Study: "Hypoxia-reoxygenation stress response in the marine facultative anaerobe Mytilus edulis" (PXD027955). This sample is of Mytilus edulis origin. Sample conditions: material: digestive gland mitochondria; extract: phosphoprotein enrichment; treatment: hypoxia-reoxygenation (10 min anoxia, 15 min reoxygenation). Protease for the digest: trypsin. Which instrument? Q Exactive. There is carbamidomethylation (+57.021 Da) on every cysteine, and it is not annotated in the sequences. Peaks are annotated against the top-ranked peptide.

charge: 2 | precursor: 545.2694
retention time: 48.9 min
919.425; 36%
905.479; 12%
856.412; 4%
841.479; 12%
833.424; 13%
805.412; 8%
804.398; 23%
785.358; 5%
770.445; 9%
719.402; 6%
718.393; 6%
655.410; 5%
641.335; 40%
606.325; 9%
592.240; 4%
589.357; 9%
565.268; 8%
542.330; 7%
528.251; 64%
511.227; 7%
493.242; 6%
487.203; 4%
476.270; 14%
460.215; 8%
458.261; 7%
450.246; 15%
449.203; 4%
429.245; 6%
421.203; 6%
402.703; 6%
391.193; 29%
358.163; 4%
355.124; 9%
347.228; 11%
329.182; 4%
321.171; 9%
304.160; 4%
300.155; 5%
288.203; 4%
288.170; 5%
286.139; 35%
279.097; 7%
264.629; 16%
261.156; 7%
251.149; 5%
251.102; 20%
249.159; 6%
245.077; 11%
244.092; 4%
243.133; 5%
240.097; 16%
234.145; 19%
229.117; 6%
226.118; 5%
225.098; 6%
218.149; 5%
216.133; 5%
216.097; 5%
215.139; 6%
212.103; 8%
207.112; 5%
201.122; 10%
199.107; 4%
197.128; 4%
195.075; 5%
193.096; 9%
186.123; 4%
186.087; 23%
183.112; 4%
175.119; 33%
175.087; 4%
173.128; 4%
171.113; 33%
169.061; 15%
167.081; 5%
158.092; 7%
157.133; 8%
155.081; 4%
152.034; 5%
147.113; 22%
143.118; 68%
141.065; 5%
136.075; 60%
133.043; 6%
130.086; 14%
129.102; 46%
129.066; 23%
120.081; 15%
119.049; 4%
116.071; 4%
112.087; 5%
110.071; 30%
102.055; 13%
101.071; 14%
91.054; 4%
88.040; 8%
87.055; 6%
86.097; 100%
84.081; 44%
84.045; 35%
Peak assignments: {"175.119": "y1 +R", "304.160": "y2 +E", "391.193": "y3 +S", "528.251": "y4 +H", "264.629": "y4++", "641.335": "y5 +L", "321.171": "y5++", "804.398": "y6 +Y", "402.703": "y6++", "919.425": "y7 +D", "460.215": "y7++", "171.113": "b2 +GL", "286.139": "b3 +D", "449.203": "b4 +Y", "158.092": "y1-NH3", "511.227": "y4-NH3", "143.118": "a2", "201.122": "LD-CO internal", "225.098": "HS internal", "229.117": "LD internal", "251.102": "DY-CO internal", "251.149": "LH internal", "279.097": "DY internal", "84.045": "imm E-H2O", "86.097": "imm L/I", "88.040": "imm D", "102.055": "imm E", "110.071": "imm H", "112.087": "imm R-NH3", "136.075": "imm Y"}
Proposed peptides:
1) GLDYLHSER | confident, 99%
Calculated monoisotopic mass: 1088.5251 Da
Precursor error: -0.8 ppm
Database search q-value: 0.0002
Protein: non-specific serine/threonine protein kinase (MEDL_63589, A0A8S3VAQ7)
Protein positions: 136-144
Measured neutral mass: 1088.524 Da
Stretches of unproven order: G1-L2